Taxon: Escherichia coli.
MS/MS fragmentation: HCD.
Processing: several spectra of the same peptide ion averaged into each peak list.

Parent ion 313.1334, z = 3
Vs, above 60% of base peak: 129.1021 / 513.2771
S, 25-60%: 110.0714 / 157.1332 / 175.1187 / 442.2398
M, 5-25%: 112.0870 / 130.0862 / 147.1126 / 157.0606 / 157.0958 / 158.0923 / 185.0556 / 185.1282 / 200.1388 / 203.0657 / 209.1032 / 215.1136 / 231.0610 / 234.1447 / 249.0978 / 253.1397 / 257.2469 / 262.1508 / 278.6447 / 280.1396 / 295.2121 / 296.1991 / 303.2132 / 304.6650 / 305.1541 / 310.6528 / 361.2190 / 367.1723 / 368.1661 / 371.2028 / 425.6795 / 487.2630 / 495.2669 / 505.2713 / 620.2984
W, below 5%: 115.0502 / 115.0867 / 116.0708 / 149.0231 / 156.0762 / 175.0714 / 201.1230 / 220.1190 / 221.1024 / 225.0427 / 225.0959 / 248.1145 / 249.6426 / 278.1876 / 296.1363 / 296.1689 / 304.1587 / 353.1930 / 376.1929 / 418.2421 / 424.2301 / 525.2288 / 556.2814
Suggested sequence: SDDDSDKR, firm, 99%
Modified residues: none
Chemical formula: C34H56N12O19
Monoisotopic mass: 936.3785 Da
Share of listed intensity explained: 20%
Protein: Uncharacterized tRNA/rRNA methyltransferase YfiF (yfiF, P0AGJ5)
Organism: Escherichia coli
Ion assignments:
| m/z | ion |
|---|---|
| 112.0870 | immonium R-NH3 |
| 158.0923 | y1-NH3 |
| 175.0714 | a2 |
| 175.1187 | y1 |
| 185.0556 | b2-H2O |
| 203.0657 | b2 |
| 253.1397 | y4^2 |
| 303.2132 | y2 |
| 310.6528 | y5^2 |
| 368.1661 | y6^2 |
| 418.2421 | y3 |
| 425.6795 | y7^2 |
| 487.2630 | y4-H2O |
| 505.2713 | y4 |
| 620.2984 | y5 |